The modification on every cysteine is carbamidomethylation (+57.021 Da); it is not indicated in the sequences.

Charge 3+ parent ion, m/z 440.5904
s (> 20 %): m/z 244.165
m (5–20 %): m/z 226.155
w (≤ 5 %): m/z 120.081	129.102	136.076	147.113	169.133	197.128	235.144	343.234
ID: no peptide assigned
Neutral mass: 1318.749 Da

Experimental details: Cleaved with trypsin. The spectra were recorded with HCD fragmentation.